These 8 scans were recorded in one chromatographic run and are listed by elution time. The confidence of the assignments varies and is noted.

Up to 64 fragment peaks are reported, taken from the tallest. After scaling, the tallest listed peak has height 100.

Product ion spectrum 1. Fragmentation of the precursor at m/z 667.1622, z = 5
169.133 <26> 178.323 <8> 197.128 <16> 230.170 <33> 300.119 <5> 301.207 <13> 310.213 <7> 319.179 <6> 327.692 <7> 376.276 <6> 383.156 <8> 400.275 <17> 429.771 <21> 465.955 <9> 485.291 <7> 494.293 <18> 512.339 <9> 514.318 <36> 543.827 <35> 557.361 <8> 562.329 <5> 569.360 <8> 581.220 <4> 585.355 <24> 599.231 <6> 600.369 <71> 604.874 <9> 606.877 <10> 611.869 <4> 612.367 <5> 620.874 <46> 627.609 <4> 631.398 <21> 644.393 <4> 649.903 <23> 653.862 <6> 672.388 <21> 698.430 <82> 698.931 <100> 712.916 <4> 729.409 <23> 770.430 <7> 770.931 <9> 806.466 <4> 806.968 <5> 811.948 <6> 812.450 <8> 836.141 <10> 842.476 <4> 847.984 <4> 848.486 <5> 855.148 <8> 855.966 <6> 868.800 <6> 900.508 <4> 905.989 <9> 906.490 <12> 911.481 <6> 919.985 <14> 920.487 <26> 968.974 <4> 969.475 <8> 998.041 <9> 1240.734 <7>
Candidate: [TMT6plex]-AVNASGPGK[TMT6plex]PSDT[Phospho]SEPVLVEARPGTK[TMT6plex] - high, 95%
Chemical formula: C133[13C]12H243N35[15N]3O48P; Error: -1.4 ppm; Share of listed intensity explained: 85%; Bond coverage: 18 of 25; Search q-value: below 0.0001; Source protein: Myomesin 2 (Myom2, Q14BI5); Observed mass: 3330.775 Da
Annotated peaks: {"y11^2 iso1": 698.931, "y11^2": 698.430, "y9^2": 600.369, "b9^2": 620.874, "b3": 514.318, "y8^2": 543.827, "intact tag": 230.170, "internal PV-28": 169.133, "b15-98^2 iso1": 920.487, "b4": 585.355, "y10^2": 649.903, "b6": 729.409, "b5": 672.388, "y4": 631.398, "y6^2": 429.771, "y7^2": 494.293, "b2": 400.275, "internal PV": 197.128, "b15-98^2": 919.985, "b1": 301.207, "internal PGK[TMT6plex]": 512.339, "b12^2 iso1": 770.931, "y11^3": 465.955, "b13-98^2 iso1": 812.450, "a4": 557.361, "internal GPGK[TMT6plex]": 569.360, "b15^2 iso1": 969.475, "b12^2": 770.430, "y7-18^2": 485.291, "b9": 1240.734, "internal PVL": 310.213, "b13-98^2": 811.948, "y1": 376.276, "y13^2 iso1": 806.968, "internal PSD": 300.119, "y14-98^2 iso1": 848.486, "b9-18^2 iso1": 612.367, "y13^2": 806.466, "b9-18^2": 611.869, "a5": 644.393, "b15^2": 968.974, "y14-98^2": 847.984, "b11^2": 712.916}

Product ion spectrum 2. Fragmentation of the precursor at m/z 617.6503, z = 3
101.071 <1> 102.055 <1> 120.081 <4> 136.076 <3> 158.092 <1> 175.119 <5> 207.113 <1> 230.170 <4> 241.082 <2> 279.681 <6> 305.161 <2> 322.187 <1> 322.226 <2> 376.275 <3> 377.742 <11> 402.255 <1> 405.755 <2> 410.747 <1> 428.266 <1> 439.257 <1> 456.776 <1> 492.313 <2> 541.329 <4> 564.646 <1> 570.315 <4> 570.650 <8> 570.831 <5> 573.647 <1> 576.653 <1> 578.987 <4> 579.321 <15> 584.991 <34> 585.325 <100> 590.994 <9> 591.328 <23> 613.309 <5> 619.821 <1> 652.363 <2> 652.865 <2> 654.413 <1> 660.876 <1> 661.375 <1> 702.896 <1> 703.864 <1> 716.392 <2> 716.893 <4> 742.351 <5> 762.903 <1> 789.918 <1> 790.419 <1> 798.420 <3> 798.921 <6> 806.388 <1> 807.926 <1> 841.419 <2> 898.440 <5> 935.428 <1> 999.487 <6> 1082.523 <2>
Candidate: [TMT6plex]-ATRLT[Phospho]TGVEYQFR - very high, 99%
Chemical formula: C76[13C]4H129N21[15N]O26P; Error: +0.0 ppm; Share of listed intensity explained: 36%; Bond coverage: 9 of 12; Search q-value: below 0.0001; Source protein: Titin (Ttn, A2ASS6); Observed mass: 1849.929 Da
Annotated peaks: {"prec-98^3": 584.991, "b5-98^2": 377.742, "b3^2": 279.681, "y8": 999.487, "y7": 898.440, "y1": 175.119, "y4": 613.309, "b9-98^2": 570.831, "y5": 742.351, "intact tag": 230.170, "imm F": 120.081, "b3-17": 541.329, "imm Y": 136.076, "b10-98^2 iso1": 652.865, "b11-98^2": 716.392, "y9-98": 1082.523, "y2-17": 305.161, "y6": 841.419, "b10-98^2": 652.363, "b9^2": 619.821, "y1-17": 158.092, "b6-98^2": 428.266, "b7-98^2": 456.776, "imm Q": 101.071, "imm E": 102.055, "b2": 402.255, "b4-17": 654.413, "y2": 322.187}

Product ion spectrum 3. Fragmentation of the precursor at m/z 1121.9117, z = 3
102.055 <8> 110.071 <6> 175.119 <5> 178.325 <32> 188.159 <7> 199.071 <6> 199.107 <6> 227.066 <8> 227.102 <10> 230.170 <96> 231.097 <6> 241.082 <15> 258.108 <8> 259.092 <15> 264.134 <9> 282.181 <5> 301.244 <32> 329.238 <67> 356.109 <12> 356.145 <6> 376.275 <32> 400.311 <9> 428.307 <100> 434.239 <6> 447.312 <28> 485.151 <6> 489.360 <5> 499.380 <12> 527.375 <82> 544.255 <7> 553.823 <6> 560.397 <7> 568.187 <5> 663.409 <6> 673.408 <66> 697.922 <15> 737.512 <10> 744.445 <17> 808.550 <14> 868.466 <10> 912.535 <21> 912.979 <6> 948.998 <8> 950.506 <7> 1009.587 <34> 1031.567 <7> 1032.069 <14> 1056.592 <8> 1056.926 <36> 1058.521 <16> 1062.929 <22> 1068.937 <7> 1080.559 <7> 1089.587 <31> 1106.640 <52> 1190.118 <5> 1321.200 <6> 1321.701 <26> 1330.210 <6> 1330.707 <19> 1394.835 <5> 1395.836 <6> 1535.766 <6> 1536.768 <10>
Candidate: [TMT6plex]-VVVPIAPTYRS[Phospho]PGPSPYS[Phospho]PPPAAPEAK[TMT6plex] - low, 60%; [TMT6plex]-VVVPIAPTYRS[Phospho]PGPS[Phospho]PYSPPPAAPEAK[TMT6plex] - very low, 25%
Source protein: Proline-rich protein 33 (Prr33, Q8C494); Observed mass: 3362.713 Da
Annotated peaks (top candidate): {"b2": 428.307, "intact tag": 230.170, "b3": 527.375, "b1": 329.238, "y4": 673.408, "y9": 1106.640, "y8": 1009.587, "y1": 376.275, "a1": 301.244, "y2": 447.312, "y7": 912.535, "y5": 744.445, "b11-98^2": 697.922, "b6": 808.550, "a3": 499.380, "b5": 737.512, "internal PE": 227.102, "a2": 400.311, "imm E": 102.055, "b18-98^2": 1080.559, "internal PT": 199.107, "b10^2": 663.409, "internal PPPAA": 434.239, "b11-98 iso1": 1395.836, "y9^2": 553.823, "b11-98": 1394.835, "internal PIA": 282.181}

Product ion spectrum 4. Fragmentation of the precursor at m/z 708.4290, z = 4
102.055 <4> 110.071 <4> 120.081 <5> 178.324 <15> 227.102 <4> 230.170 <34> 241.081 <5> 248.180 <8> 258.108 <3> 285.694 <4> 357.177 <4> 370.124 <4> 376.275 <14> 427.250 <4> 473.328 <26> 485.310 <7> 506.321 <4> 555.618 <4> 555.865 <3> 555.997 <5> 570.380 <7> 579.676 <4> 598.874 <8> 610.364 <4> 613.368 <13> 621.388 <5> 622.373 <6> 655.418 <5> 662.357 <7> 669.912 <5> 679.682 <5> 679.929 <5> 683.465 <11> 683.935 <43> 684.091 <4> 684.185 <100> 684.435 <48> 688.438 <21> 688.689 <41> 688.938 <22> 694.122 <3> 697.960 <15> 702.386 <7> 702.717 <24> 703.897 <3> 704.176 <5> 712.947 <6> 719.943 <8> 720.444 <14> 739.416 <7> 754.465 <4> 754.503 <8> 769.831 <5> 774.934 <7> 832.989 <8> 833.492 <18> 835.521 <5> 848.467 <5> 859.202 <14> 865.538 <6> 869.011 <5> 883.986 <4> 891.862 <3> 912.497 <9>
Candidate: [TMT6plex]-AGS[Phospho]NLK[TMT6plex]VDIPISGK[TMT6plex]PLPK[TMT6plex] - high, 90%
Chemical formula: C115[13C]16H225N26[15N]4O35P; Error: -1.3 ppm; Share of listed intensity explained: 47%; Bond coverage: 5 of 17; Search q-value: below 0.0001; Source protein: Titin (Ttn, A2ASS6); Observed mass: 2829.687 Da
Annotated peaks: {"prec-98^4 iso1": 684.185, "prec-98^4 iso2": 684.435, "prec-98^4": 683.935, "intact tag": 230.170, "y2": 473.328, "y9^2": 697.960, "y1": 376.275, "b8-98^2": 613.368, "y4": 683.465, "y10^2": 754.503, "b8^2": 662.357, "b9-98^2": 669.912, "prec-17^4": 704.176, "b3-98": 427.250, "b6-98^2": 506.321}

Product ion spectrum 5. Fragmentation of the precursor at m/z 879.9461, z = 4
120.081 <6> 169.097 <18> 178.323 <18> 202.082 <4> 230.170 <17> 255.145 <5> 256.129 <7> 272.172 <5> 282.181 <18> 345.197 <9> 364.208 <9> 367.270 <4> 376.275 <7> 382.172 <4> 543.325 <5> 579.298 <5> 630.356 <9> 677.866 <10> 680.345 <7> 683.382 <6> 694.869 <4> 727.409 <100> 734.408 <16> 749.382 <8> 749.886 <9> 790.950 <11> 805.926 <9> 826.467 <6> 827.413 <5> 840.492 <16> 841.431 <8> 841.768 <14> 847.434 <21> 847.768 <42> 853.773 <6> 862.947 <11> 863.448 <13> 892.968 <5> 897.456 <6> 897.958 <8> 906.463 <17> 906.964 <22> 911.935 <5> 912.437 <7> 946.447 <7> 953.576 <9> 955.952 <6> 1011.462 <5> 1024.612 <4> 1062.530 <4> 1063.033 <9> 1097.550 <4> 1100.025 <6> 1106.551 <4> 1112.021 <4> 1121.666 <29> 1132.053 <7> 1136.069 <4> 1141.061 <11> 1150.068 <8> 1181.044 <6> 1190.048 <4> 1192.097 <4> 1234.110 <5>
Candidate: [TMT6plex]-DSFTFS[Phospho]DEK[TMT6plex]LNSPTNSSPALLPSAVTPR - very high, 98%
Chemical formula: C146[13C]8H245N36[15N]2O53P; Error: -1.1 ppm; Share of listed intensity explained: 62%; Bond coverage: 13 of 27; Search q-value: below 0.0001; Source protein: Regulator of cell cycle RGCC (Rgcc, Q9DBX1); Observed mass: 3515.755 Da
Annotated peaks: {"y7": 727.409, "y11": 1121.666, "b12-98^2 iso1": 906.964, "internal PAL": 282.181, "internal PA": 169.097, "b12-98^2": 906.463, "intact tag": 230.170, "y8": 840.492, "b11-98^2 iso1": 863.448, "b11-98^2": 862.947, "y6": 630.356, "b9-98^2 iso1": 749.886, "b1": 345.197, "y9": 953.576, "b10-98^2": 805.926, "y7^2": 364.208, "b15-98^2 iso1": 1063.033, "b9-98^2": 749.382, "b11^2 iso1": 912.437, "b4": 680.345, "b12-18^2": 946.447, "internal SPA": 256.129, "imm F": 120.081, "y23^3": 897.456, "b11^2": 911.935, "y5": 543.325, "y2": 272.172, "b5": 827.413, "b3": 579.298, "y2-17": 255.145, "b7-98": 1011.462, "b17-17^2": 1190.048, "y10": 1024.612, "internal NS": 202.082, "b15-98^2": 1062.530}

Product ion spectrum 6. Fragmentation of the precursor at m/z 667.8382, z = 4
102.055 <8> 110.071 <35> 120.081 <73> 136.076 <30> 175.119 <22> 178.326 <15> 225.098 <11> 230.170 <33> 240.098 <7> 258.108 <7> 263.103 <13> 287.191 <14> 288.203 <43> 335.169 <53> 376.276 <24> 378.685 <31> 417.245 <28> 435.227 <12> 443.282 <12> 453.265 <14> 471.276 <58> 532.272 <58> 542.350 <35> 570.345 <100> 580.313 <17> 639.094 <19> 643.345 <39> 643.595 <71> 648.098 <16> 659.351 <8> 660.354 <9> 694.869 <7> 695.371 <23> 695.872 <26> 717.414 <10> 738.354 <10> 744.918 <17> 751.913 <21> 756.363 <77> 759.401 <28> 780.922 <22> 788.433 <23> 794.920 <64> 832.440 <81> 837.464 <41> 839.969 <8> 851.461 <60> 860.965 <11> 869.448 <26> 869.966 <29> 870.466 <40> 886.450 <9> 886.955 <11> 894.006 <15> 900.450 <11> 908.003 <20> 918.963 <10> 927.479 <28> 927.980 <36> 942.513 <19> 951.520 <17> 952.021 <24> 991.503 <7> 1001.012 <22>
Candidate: [TMT6plex]-GPSVFDYSPRLS[Phospho]ALLSHDELR - moderate, 75%; [TMT6plex]-GPSVFDYS[Phospho]PRLSALLSHDELR - very low, 25%
Source protein: Dystonin (Dst, Q91ZU6); Observed mass: 2667.324 Da
Annotated peaks (top candidate): {"b4": 570.345, "b6": 832.440, "y6": 756.363, "imm F": 120.081, "prec-98^4 iso1": 643.595, "b13-98^2": 794.920, "b14-98^2": 851.461, "b3": 471.276, "y4": 532.272, "y5^2": 335.169, "y2": 288.203, "y15-98^2 iso1": 870.466, "prec-98^4": 643.345, "y16-98^2 iso1": 927.980, "a4": 542.350, "imm H": 110.071, "intact tag": 230.170, "y6^2": 378.685, "imm Y": 136.076, "y15-98^2": 869.966, "b12-98^2": 759.401, "y16-98^2": 927.479, "y3": 417.245, "y7": 869.448, "b16-98^2 iso1": 952.021, "y14-98^2": 788.433, "y1": 175.119, "y17-98^2": 1001.012, "b15-98^2": 908.003, "y13-98^2": 744.918, "b16-98^2": 951.520, "b3-18": 453.265, "b1": 287.191, "internal FD": 263.103, "a3": 443.282, "y7^2": 435.227, "b14^2": 900.450, "internal SH": 225.098, "b5": 717.414, "y6-18": 738.354, "imm E": 102.055, "b16-18^2": 991.503}

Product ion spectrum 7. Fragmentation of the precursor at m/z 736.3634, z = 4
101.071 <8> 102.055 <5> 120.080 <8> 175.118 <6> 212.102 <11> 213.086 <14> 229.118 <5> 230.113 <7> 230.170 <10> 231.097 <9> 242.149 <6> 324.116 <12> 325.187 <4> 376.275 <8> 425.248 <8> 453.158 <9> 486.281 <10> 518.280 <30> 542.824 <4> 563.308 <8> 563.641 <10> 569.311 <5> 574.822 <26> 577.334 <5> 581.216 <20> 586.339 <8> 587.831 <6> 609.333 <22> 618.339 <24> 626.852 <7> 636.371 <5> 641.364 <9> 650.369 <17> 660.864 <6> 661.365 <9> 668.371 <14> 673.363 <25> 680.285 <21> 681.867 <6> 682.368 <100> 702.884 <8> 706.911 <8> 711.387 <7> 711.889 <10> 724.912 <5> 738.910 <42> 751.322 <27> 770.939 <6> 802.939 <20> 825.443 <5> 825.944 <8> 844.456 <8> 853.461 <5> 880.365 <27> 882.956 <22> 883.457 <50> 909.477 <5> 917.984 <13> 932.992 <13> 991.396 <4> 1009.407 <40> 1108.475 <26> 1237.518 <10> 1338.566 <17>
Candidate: [TMT6plex]-K[TMT6plex]M[Oxidation]DADLSQLQTEVEEAVQEC[Methylthio]R - very high, 99%
Chemical formula: C115[13C]8H206N30[15N]2O44S3; Error: +0.3 ppm; Share of listed intensity explained: 68%; Bond coverage: 17 of 20; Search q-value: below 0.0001; Source protein: Myosin-7 (Myh7, Q91Z83); Observed mass: 2941.424 Da
Annotated peaks: {"b8^2": 682.368, "b9^2": 738.910, "y8": 1009.407, "b5^2": 518.280, "y6": 751.322, "y7": 880.365, "y9": 1108.475, "b6^2": 574.822, "b8-18^2": 673.363, "b7^2": 618.339, "b7-18^2": 609.333, "y5": 680.285, "y4": 581.216, "b10^2": 802.939, "y11": 1338.566, "internal TE-18": 213.086, "b12^2": 917.984, "y2": 324.116, "internal QT-18": 212.102, "y10": 1237.518, "intact tag": 230.170, "y3": 453.158, "internal TE": 231.097, "imm Q": 101.071, "b11-18^2": 844.456, "b3^2": 425.248, "internal QT": 230.113, "y1": 175.118, "internal QL": 242.149, "b12-17^2": 909.477, "b11^2": 853.461, "imm E": 102.055, "internal DL": 229.118, "y8-18": 991.396}

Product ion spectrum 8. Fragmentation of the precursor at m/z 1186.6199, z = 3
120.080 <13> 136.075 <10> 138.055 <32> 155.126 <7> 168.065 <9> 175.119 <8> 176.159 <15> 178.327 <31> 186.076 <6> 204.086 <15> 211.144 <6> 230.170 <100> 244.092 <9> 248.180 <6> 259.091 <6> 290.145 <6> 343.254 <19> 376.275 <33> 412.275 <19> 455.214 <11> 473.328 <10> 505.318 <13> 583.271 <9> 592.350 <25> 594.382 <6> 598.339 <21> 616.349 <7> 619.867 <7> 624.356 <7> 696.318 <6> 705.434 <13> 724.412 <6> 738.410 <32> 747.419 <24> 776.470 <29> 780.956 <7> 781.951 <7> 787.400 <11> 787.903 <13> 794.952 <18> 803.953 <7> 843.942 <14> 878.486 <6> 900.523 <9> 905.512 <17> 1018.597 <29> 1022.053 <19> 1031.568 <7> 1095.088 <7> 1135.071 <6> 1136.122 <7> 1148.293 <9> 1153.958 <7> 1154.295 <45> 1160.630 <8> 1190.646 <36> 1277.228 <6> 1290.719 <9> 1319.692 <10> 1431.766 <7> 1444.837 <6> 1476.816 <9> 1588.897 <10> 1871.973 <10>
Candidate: [TMT6plex]-LS[Phospho]ADYEK[TMT6plex]VELPLEDQVGDLEALSEK[TMT6plex] - very high, 99%
Chemical formula: C146[13C]12H257N31[15N]3O55P; Error: -0.9 ppm; Share of listed intensity explained: 60%; Bond coverage: 13 of 24; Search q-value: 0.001; Source protein: A-kinase anchor protein 12 (Akap12, Q9WTQ5); Observed mass: 3556.838 Da
Annotated peaks: {"intact tag": 230.170, "y9": 1190.646, "y1": 376.275, "b9-98^2": 738.410, "y5": 776.470, "y7": 1018.597, "y3": 592.350, "b4-98": 598.339, "b2-98": 412.275, "b14-98^2": 1022.053, "b1": 343.254, "b10-98^2": 794.952, "y6": 905.512, "b10^2": 843.942, "y2": 505.318, "y4": 705.434, "b9^2 iso1": 787.903, "internal PLED": 455.214, "b9^2": 787.400, "imm Y": 136.075, "b10-98": 1588.897, "y15": 1871.973, "internal PLEDQ": 583.271, "internal DQ": 244.092, "b7-98^2": 624.356, "prec-98^3": 1153.958, "y21^2": 1431.766, "b4": 696.318, "internal LP": 211.144, "b15^2": 1135.071}

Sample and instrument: The sample was prepared from Mus musculus. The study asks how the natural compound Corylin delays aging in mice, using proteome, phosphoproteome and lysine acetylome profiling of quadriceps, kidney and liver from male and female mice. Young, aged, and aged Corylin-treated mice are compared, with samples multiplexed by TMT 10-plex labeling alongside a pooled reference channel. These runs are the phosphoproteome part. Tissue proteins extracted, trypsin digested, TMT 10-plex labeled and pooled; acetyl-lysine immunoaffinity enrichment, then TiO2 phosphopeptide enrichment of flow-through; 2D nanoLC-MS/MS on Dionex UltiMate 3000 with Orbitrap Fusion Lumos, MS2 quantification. Recorded for this sample: strain: C57BL/6J; material: quadriceps muscle; extract: TiO2 phosphopeptide enrichment (acetyl-lysine flow-through); sex: female; mixed groups: young, aged, aged + Corylin, pooled reference. Proteins were digested with trypsin. These spectra were measured on Orbitrap Fusion Lumos.